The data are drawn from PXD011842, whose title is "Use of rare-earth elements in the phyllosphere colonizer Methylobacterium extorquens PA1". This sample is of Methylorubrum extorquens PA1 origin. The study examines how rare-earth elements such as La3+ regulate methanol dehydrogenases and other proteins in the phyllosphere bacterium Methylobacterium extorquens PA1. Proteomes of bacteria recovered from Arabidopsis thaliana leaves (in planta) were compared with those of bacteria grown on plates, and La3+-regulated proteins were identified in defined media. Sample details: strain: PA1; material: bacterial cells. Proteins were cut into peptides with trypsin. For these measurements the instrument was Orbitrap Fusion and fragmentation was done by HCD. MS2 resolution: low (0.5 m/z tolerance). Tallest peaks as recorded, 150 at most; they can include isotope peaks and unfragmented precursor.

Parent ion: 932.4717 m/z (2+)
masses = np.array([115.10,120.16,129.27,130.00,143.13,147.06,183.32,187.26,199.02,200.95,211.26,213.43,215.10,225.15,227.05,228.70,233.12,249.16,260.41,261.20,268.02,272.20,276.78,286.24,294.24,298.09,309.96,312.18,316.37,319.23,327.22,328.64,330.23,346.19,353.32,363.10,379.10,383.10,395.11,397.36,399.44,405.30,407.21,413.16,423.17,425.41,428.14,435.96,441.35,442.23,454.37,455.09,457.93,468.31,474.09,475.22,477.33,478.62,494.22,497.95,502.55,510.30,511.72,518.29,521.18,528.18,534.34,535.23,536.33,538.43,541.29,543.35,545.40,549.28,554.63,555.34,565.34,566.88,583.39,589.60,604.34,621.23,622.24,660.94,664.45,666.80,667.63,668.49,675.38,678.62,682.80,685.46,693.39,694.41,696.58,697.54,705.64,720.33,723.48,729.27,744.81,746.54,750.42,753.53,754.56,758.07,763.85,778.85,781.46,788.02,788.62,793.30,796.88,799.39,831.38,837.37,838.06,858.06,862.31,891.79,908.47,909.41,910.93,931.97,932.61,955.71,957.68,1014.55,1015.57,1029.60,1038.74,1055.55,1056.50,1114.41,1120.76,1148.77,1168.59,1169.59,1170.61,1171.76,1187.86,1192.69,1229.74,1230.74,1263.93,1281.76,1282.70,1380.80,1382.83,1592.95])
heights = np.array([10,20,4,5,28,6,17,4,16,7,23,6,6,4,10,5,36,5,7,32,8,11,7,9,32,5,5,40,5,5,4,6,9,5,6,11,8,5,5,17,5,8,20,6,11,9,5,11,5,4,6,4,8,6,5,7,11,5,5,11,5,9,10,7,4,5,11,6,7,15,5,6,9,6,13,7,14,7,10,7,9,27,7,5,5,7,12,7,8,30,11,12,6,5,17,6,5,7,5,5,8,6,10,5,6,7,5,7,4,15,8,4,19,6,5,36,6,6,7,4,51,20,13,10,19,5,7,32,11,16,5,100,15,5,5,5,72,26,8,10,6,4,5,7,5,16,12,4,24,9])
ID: AAEPLTILFASESGNSEK [almost certain]
Mods: none | Theoretical neutral mass: 1862.9262 Da | Mass error: +1.4 ppm | Share of listed intensity explained: 40% | Backbone bonds with an ion: 14 of 17 | Precursor neutral mass: 1862.929 Da
Fragment matches:
  115.10 a2
  120.16 imm(F)
  143.13 b2
  147.06 y1
  272.20 b3
  346.19 y3-NH3
  363.10 y3
  454.37 a5
  477.33 y4
  534.34 y5
  555.34 a6
  565.34 b6-H2O
  583.39 b6
  604.34 y6-NH3
  621.23 y6
  622.24 y6 M+1
  678.62 b7-H2O
  696.58 b7
  697.54 b7 M+1
  750.42 y7
  781.46 a8
  796.88 y15++
  837.37 y8
  908.47 y9
  909.41 y9 M+1
  1055.55 y10
  1056.50 y10 M+1
  1168.59 y11
  1169.59 y11 M+1
  1281.76 y12
  1282.70 y12 M+1
  1382.83 y13
  1592.95 y15